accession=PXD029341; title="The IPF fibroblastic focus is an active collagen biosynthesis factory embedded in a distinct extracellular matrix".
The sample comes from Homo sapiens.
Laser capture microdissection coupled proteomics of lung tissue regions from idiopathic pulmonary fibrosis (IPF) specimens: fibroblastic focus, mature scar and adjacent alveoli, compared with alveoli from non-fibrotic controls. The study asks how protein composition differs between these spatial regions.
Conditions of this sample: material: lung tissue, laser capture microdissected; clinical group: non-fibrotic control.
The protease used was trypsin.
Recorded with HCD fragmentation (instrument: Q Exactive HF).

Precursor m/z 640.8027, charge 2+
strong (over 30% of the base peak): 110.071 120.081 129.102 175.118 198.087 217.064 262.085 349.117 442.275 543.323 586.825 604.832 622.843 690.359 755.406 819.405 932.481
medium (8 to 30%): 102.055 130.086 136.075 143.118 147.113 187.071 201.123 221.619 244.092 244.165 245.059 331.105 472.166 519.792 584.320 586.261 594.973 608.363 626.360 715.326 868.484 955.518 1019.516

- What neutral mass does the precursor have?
  Using (m/z − 1.00728) × 2, the mass is 1279.591 Da.

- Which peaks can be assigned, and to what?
  y1 at 175.118; y4 at 442.275; y5 at 543.323; y6 at 690.359; y7 at 819.405; y8 at 932.481; y9 at 1019.516; b2 at 262.085; b3 at 349.117; y6-CH4SO at 626.360; y7-CH4SO at 755.406; y8-CH4SO at 868.484; y9-CH4SO at 955.518; b2-CH4SO at 198.087; b2-NH3 at 245.059; b3-H2O at 331.105; Imm-E at 102.055

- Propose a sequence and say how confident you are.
  M[Oxidation]NSLEM[Oxidation]TPAVR
P(correct): 0.99
Close rivals: none

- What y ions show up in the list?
  y1, y4, y5, y6, y7, y8 and y9.

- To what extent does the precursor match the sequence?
  Calculation gives m/z 640.8023, hence an error of +0.6 ppm.

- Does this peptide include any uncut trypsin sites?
  It has none.